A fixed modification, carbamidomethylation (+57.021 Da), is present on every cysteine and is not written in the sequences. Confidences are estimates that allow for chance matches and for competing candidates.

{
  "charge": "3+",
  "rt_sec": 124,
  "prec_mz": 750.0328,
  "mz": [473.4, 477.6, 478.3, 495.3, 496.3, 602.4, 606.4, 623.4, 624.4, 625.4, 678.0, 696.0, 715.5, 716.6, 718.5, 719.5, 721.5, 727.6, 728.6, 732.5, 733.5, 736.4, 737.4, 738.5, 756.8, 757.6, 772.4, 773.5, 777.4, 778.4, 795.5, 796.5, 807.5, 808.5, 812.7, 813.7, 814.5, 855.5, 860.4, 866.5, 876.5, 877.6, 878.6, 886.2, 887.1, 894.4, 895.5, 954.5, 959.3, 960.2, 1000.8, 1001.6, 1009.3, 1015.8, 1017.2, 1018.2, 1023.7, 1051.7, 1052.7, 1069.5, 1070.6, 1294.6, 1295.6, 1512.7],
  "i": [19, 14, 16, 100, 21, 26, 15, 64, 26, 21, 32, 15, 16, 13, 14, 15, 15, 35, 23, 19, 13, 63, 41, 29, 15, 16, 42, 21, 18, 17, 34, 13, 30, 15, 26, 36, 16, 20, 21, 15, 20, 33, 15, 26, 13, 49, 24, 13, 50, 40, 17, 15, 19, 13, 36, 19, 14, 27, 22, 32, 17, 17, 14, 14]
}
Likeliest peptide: NTDFFGLVDGLDFALQYQGK
How sure: firm
Modified residues: none | Error: -3.7 ppm | Matched intensity: 63% | Bonds covered: 12 of 19 | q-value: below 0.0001 | Residues the ladder does not order: N1-T2, D3-F4, G6-L7, D9-L11, Y17-G19
Interpreted peaks:
| m/z | ion |
|---|---|
| 495.3 | y4 |
| 623.4 | y5 |
| 736.4 | y6 |
| 959.3 | b17++ or y17++ |
| 894.4 | b8 |
| 813.7 | b15++ |
| 1017.2 | y18++ |
| 727.6 | y13++ |
| 795.5 | b7 |
| 877.6 | b16++ |
| 678.0 | y12++ |
| 1069.5 | y9 |
| 807.5 | y7 |
| 1051.7 | b19++ |
| 886.2 | y16++ |
| 624.4 | y5 iso1 |
| 812.7 | y15++ |
| 895.5 | b8 iso1 |
| 496.3 | y4 iso1 |
| 876.5 | b8-H2O |
| 777.4 | b7-H2O |
| 1070.6 | y9 iso1 |
| 1294.6 | b12 |
| 478.3 | b4 or y4-NH3 |
| 808.5 | y7 iso1 |
| 606.4 | y5-NH3 |
| 721.5 | b13++ |
| 719.5 | y6-NH3 |
| 866.5 | a8 |
| 756.8 | b14++ |
| 1295.6 | b12 iso1 |
| 1512.7 | b14 |
| 718.5 | y6-H2O or y13-H2O++ |
| 954.5 | y8 |
| 796.5 | b7 iso1 |

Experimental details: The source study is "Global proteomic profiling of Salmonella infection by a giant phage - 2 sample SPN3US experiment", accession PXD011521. Proteins were digested with trypsin. The instrument was LTQ Orbitrap Velos. Fragment m/z values are accurate only to about 0.5.